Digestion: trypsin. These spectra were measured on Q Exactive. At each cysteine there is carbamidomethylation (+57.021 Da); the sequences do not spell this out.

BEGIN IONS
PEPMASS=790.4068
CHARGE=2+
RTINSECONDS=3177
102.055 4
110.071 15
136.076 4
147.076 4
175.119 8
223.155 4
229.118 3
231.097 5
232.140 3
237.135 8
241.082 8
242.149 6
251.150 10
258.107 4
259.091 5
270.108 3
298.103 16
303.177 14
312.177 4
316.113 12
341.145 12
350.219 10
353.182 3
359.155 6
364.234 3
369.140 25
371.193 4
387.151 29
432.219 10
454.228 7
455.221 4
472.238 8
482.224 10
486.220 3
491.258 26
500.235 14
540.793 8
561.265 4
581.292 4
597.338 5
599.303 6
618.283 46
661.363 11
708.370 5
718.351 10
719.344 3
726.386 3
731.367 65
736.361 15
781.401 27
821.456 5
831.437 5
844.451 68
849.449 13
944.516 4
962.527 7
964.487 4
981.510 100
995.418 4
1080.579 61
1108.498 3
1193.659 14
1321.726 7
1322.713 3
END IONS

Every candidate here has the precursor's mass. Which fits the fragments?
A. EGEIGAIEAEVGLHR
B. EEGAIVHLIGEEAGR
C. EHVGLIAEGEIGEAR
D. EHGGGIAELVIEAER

B, i.e. EEGAIVHLIGEEAGR.

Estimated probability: 0.99
Peak annotations:
- 175.119: y1 +R
- 232.140: y2 +G
- 303.177: y3 +A
- 432.219: y4 +E
- 561.265: y5 +E
- 618.283: y6 +G
- 731.367: y7 +I
- 844.451: y8 +L
- 981.510: y9 +H
- 491.258: y9^2
- 1080.579: y10 +V
- 540.793: y10^2
- 1193.659: y11 +I
- 597.338: y11^2
- 1321.726: y13 +GA
- 661.363: y13^2
- 259.091: b2 +EE
- 316.113: b3 +G
- 387.151: b4 +A
- 500.235: b5 +I
- 599.303: b6 +V
- 736.361: b7 +H
- 849.449: b8 +L
- 962.527: b9 +I
- 964.487: y9-17
- 241.082: b2-18
- 298.103: b3-18
- 369.140: b4-18
- 482.224: b5-18
- 581.292: b6-18
- 718.351: b7-18
- 831.437: b8-18
- 944.516: b9-18
- 102.055: a1
- 231.097: a2
- 359.155: a4
- 472.238: a5
- 708.370: a7
- 821.456: a8
- 781.401: parent-18^2
- 223.155: int. HL-28
- 237.135: int. VH
- 242.149: int. GAI
- 251.150: int. HL
- 258.107: int. EGA
- 350.219: int. IVH
- 364.234: int. HLI
- 371.193: int. EGAI
- 110.071: Imm-H